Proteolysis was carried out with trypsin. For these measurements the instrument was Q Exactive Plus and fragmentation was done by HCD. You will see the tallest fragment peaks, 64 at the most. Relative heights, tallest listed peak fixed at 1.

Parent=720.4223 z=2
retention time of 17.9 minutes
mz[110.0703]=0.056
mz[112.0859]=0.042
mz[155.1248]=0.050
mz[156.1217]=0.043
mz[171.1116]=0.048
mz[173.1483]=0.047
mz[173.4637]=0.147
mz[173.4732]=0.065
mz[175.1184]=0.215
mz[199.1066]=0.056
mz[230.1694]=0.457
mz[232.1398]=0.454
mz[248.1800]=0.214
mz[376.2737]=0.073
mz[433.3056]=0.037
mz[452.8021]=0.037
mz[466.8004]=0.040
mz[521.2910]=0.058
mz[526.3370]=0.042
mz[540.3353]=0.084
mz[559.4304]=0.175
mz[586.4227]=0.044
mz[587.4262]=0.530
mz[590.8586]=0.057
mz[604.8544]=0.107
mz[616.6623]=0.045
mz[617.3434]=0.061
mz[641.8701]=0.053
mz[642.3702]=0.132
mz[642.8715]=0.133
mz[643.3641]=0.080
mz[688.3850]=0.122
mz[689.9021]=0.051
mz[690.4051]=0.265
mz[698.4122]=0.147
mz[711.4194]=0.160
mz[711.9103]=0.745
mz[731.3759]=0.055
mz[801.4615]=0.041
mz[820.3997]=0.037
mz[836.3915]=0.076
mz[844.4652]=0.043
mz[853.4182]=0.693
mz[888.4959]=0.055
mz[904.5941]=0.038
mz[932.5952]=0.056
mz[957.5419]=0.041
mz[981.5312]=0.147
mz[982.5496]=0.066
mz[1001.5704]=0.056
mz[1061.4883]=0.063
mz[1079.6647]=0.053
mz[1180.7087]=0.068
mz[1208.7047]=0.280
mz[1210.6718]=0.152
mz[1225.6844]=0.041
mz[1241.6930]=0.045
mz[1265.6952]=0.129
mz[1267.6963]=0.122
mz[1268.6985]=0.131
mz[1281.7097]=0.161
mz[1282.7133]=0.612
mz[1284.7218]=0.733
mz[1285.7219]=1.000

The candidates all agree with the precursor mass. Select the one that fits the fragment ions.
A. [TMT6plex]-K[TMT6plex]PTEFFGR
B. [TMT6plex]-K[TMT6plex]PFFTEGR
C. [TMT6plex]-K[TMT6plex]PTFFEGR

Selected: C, [TMT6plex]-K[TMT6plex]PTFFEGR.

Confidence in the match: 95%
Identified fragments: 711.9103 -> precursor-NH3++, 853.4182 -> y7+, 587.4262 -> b1+, 230.1694 -> cleaved tag, 232.1398 -> y2+, 1208.7047 -> b6+, 175.1184 -> y1+, 559.4304 -> a1+, 711.4194 -> precursor-H2O++, 604.8544 -> b6++, 540.3353 -> b5++, 836.3915 -> y7-NH3+, 1180.7087 -> a6+, 932.5952 -> b4+, 1079.6647 -> b5+, 112.0859 -> immonium R-NH3, 466.8004 -> b4++, 904.5941 -> a4+